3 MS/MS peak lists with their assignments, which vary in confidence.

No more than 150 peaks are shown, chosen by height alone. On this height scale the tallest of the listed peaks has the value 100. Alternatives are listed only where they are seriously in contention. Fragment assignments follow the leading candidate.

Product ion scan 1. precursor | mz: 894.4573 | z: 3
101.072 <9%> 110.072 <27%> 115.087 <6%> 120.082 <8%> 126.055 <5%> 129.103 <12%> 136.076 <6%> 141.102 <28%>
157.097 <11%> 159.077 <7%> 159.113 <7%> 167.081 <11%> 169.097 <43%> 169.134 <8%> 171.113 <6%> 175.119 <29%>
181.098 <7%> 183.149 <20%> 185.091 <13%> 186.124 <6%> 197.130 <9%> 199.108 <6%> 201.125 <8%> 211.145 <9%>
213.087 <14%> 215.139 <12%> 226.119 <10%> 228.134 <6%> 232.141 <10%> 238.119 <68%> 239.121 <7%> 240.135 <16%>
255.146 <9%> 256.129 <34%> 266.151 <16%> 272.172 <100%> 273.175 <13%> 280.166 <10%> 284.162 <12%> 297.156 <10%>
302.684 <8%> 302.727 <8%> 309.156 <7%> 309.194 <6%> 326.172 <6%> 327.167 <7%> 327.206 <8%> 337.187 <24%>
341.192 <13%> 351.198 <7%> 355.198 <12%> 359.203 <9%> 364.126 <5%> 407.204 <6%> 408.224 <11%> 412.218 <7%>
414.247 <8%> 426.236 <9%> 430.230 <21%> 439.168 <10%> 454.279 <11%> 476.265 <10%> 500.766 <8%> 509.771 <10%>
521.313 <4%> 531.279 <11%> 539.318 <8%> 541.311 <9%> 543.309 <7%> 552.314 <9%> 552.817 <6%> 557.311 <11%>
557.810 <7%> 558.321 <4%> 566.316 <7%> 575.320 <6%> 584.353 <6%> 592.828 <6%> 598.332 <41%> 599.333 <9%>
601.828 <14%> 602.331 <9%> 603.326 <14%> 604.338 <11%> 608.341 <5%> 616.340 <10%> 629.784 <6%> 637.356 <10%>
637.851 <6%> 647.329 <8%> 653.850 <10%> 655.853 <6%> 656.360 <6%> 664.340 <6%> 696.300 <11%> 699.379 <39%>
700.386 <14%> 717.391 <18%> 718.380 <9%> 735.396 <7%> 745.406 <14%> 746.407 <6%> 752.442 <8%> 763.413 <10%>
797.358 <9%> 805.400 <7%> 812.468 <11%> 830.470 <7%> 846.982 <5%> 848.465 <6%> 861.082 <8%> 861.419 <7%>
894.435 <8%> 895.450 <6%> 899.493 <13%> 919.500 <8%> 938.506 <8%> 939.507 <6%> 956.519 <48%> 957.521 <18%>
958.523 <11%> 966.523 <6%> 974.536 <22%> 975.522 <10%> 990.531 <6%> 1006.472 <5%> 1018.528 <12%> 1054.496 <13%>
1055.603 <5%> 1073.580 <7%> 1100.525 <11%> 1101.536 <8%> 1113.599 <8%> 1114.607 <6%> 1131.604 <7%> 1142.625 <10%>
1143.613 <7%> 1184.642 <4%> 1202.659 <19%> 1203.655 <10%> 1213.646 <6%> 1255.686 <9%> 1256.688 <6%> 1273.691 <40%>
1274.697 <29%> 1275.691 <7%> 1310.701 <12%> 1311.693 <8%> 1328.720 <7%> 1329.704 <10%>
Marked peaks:
272.172 → y_2
238.119 → internal PAS-H2O
956.519 → y_10-H3PO4
169.097 → internal PA
598.332 → y_6-H3PO4
1273.691 → b_14
699.379 → y_7-H3PO4
256.129 → internal PAS
175.119 → y_1
1274.697 → b_14 M+1
141.102 → internal PA-CO
110.072 → imm(H)
337.187 → b_4-H2O
1202.659 → b_13
957.521 → y_10-H3PO4 M+1
240.135 → internal AAP
266.151 → b_3-H2O
745.406 → b_8-H2O
700.386 → y_7-H3PO4 M+1
601.828 → b_13++
273.175 → y_2 M+1
341.192 → y_3-H3PO4
899.493 → y_9-H3PO4
185.091 → b_2
1054.496 → y_10
1310.701 → y_14-H3PO4
355.198 → b_4
284.162 → b_3
215.139 → internal LT
1018.528 → b_11
696.300 → y_6
167.081 → b_2-H2O
812.468 → y_8-H3PO4
408.224 → b_5-H2O
157.097 → a_2
454.279 → y_4-H3PO4
958.523 → y_10-H3PO4 M+2
557.311 → b_12-H2O++
1203.655 → b_13 M+1
1142.625 → y_12-H3PO4
439.168 → y_3
637.356 → b_14++
763.413 → b_8
509.771 → b_11++
602.331 → b_13++ M+1
797.358 → y_7
197.130 → internal PV
541.311 → y_5-H3PO4
599.333 → y_6-H3PO4 M+1
1255.686 → b_14-H2O
255.146 → y_2-NH3
426.236 → b_5
327.206 → a_4
500.766 → b_11-H2O++
169.134 → internal PV-CO
1113.599 → b_12-H2O
1311.693 → y_14-H3PO4 M+1
539.318 → b_6
201.125 → internal LS
239.121 → internal PAS-H2O M+1
1131.604 → b_12
327.167 → internal APAS
412.218 → internal PASVG
159.077 → internal AS
557.810 → b_12-H2O++ M+1
566.316 → b_12++
1275.691 → b_14 M+2
656.360 → y_14-H3PO4++ M+1
655.853 → y_14-H3PO4++
990.531 → a_11
171.113 → internal VA
1213.646 → y_13-H3PO4
1256.688 → b_14-H2O M+1
1114.607 → b_12-H2O M+1
746.407 → b_8-H2O M+1
592.828 → b_13-H2O++
608.341 → b_7-H2O
1055.603 → y_11-H3PO4
521.313 → b_6-H2O
1184.642 → b_13-H2O
Possible peptides:
1. SPVAALSHPASIAAPASVGSLTGSIS(ph)PR	98%
Theoretical neutral mass: 2680.3585 Da

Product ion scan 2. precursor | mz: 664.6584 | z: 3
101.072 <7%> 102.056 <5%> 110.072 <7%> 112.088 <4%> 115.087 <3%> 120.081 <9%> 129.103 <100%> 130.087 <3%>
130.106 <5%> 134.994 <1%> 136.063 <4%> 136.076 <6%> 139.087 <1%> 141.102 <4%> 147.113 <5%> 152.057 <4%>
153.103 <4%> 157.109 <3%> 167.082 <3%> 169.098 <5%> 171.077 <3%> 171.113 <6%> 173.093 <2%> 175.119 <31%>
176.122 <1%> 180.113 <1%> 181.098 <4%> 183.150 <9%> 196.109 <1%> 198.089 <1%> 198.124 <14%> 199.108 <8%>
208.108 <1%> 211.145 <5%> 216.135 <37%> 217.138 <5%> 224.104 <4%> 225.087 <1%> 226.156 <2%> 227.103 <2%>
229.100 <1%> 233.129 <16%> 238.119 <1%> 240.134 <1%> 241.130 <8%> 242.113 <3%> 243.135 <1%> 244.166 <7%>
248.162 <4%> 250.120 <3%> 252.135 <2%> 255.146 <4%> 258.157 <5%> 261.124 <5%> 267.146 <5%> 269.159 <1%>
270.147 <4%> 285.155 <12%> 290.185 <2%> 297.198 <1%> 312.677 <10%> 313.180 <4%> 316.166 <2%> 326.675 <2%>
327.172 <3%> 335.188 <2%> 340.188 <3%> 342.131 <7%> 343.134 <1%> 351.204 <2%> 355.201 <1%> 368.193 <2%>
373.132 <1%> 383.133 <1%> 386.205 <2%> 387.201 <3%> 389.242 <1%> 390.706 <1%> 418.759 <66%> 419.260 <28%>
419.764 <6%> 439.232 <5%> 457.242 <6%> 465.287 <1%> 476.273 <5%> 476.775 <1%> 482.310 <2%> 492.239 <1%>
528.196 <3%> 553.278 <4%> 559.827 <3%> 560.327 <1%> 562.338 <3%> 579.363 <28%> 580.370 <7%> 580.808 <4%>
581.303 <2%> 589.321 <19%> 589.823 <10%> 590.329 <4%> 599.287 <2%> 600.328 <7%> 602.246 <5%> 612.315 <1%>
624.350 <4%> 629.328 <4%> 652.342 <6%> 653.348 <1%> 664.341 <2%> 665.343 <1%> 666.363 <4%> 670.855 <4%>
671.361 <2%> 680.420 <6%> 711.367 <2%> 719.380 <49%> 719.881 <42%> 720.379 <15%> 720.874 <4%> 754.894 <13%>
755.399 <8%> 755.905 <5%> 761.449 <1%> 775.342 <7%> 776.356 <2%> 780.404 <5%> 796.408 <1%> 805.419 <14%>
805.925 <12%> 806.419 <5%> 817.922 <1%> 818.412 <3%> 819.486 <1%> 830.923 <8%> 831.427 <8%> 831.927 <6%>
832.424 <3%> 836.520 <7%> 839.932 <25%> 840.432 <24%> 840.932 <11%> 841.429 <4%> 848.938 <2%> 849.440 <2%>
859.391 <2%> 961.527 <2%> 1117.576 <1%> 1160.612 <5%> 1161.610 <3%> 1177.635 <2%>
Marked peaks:
418.759 → y_7++
719.380 → y_12++
719.881 → y_12++ M+1
216.135 → b_2
175.119 → y_1
579.363 → y_5
419.260 → y_7++ M+1
839.932 → y_15-H3PO4++
840.432 → y_15-H3PO4++ M+1
589.321 → y_10++
233.129 → internal PY-CO
720.379 → y_12++ M+2
805.419 → y_14++
198.124 → b_2-H2O
754.894 → y_13++
805.925 → y_14++ M+1
285.155 → b_3-H3PO4
840.932 → y_15-H3PO4++ M+2
589.823 → y_10++ M+1
183.150 → internal PL-CO
199.108 → b_2-NH3
755.399 → y_13++ M+1
580.370 → y_5 M+1
342.131 → internal PED
836.520 → y_7
136.076 → imm(Y)
457.242 → b_5-H3PO4
419.764 → y_7++ M+2
261.124 → internal PY
258.157 → internal TR
211.145 → internal PL
1160.612 → y_10-NH3
602.246 → internal PYPED
169.098 → internal AP
755.905 → y_13++ M+2
217.138 → b_2 M+1
102.056 → imm(E)
476.273 → y_8++
580.808 → y_10-NH3++
670.855 → y_11++
841.429 → y_15-H3PO4++ M+3
141.102 → internal AP-CO
270.147 → internal TAP
720.874 → y_12++ M+3
112.088 → imm(R-NH3)
590.329 → y_10++ M+2
562.338 → y_5-NH3
1161.610 → y_10-NH3 M+1
157.109 → y_1-H2O
482.310 → y_4
671.361 → y_11++ M+1
173.093 → internal TA
227.103 → internal PE
290.185 → y_5++
386.205 → b_4-H3PO4
1177.635 → y_10
252.135 → internal TAP-H2O
176.122 → y_1 M+1
819.486 → y_7-NH3
343.134 → internal PED M+1
476.775 → y_8++ M+1
465.287 → y_4-NH3
383.133 → b_3
Possible peptides:
1. SKS(ph)TAPYPEDTRPPPLR	95%
Theoretical neutral mass: 1990.9514 Da

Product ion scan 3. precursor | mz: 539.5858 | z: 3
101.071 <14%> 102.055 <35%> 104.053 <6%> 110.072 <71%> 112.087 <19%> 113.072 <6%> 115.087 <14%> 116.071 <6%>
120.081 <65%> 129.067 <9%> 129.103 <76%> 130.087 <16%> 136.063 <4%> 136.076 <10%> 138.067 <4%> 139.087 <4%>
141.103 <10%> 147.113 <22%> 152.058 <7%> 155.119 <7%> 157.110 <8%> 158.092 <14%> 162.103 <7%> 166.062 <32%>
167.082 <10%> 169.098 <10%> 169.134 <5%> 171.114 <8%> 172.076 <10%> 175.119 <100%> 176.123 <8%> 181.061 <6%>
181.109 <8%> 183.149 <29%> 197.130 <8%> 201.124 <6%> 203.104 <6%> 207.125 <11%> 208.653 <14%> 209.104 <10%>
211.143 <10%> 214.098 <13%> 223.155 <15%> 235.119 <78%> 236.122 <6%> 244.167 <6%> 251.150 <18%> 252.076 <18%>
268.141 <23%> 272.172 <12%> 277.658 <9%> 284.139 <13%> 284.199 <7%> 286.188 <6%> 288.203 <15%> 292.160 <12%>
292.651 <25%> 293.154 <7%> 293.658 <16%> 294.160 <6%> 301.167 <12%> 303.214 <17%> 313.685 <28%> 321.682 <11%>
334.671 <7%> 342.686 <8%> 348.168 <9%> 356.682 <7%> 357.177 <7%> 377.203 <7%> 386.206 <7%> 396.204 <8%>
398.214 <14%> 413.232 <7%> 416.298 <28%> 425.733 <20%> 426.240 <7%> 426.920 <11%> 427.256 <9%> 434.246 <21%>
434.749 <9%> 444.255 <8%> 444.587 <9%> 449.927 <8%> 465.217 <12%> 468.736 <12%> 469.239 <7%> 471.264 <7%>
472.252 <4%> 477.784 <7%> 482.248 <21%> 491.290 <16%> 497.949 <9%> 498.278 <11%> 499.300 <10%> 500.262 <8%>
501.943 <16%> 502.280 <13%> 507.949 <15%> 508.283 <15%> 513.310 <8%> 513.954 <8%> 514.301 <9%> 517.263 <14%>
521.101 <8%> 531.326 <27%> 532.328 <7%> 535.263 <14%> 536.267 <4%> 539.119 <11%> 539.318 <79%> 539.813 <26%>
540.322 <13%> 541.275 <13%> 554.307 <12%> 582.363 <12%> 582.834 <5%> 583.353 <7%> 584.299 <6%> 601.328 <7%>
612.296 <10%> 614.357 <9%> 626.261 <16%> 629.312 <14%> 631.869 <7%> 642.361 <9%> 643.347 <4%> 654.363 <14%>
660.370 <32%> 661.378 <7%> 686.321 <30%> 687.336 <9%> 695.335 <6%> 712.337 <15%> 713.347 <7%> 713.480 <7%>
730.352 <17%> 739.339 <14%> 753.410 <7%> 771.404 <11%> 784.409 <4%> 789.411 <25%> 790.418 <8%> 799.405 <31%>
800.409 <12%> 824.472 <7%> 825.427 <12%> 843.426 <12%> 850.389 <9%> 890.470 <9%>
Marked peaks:
175.119 → y_1
120.081 → imm(F)
102.055 → imm(E)
660.370 → y_5
416.298 → y_3
531.326 → y_4
789.411 → y_6
268.141 → b_2-NH3
482.248 → b_4-H3PO4
112.087 → imm(R-NH3)
303.214 → y_2
101.071 → a_1
158.092 → y_1-NH3
629.312 → b_5-H3PO4
208.653 → y_3++
321.682 → y_5-H2O++
771.404 → y_6-H2O
514.301 → y_4-NH3
642.361 → y_5-H2O
157.110 → y_1-H2O
790.418 → y_6 M+1
396.204 → b_3-NH3
513.310 → y_4-H2O
176.123 → y_1 M+1
386.206 → y_6-H2O++
532.328 → y_4 M+1
661.378 → y_5 M+1
286.188 → y_2-NH3
643.347 → y_5-NH3
Possible peptides:
1. QRQS(ph)FTEEDLKR	75%
2. QRQSFT(ph)EEDLKR	25%

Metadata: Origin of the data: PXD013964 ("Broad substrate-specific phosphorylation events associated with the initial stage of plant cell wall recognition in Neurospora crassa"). The sample analysed here came from Neurospora crassa. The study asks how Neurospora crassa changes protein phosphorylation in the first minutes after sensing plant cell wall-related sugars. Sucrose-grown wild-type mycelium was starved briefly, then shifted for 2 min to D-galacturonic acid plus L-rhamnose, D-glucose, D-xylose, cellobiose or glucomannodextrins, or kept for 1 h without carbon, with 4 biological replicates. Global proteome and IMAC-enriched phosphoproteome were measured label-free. The protein sample was treated with trypsin for digestion. The experiment used Q Exactive as its mass spectrometer.